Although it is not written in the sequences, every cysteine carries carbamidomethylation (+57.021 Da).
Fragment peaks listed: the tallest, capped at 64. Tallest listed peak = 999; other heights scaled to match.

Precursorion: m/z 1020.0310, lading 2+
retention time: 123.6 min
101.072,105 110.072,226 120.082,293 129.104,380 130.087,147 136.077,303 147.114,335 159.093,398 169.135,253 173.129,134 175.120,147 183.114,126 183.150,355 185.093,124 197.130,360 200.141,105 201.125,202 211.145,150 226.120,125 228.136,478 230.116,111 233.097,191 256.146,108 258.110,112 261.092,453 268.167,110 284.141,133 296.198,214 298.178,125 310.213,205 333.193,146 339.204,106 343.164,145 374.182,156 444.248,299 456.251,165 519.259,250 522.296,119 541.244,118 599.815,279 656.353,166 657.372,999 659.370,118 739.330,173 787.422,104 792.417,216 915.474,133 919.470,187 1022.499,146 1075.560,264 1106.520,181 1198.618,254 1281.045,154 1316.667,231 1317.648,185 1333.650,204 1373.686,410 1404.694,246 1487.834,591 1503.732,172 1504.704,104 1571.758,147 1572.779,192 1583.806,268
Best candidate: AGVLDPIGPIENTSVDQWK
Posterior probability: 0.90
Calculated monoisotopic mass: 2038.0371 Da
Explained intensity: 27%
Bonds covered: 7 of 18
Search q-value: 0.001
From protein: Fma1p (FMA1, A0A1D8PDA4)
Location: 86-104
Order not fixed by the main ion series: A1-V3, L4-D5, P6-I7, P9-I10, E11-Q17
Peak labels: 101.072 a2; 129.104 y1-H2O; 130.087 y1-NH3; 147.114 y1; 159.093 Imm-W; 200.141 a3; 228.136 b3; 268.167 PIG internal; 333.193 y2; 343.164 VDQ internal; 456.251 b5; 792.417 y14++; 1106.520 y9; 1316.667 y11; 1373.686 y12; 1583.806 y14

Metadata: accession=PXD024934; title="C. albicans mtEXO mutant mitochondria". The sample was taken from Candida albicans. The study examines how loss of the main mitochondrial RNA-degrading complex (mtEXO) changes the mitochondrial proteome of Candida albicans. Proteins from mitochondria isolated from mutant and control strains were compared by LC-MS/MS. Sample details: material: isolated mitochondria; extract: FASP trypsin digest. Protease used: trypsin. The instrument was LTQ Orbitrap Elite, and the fragmentation method was HCD.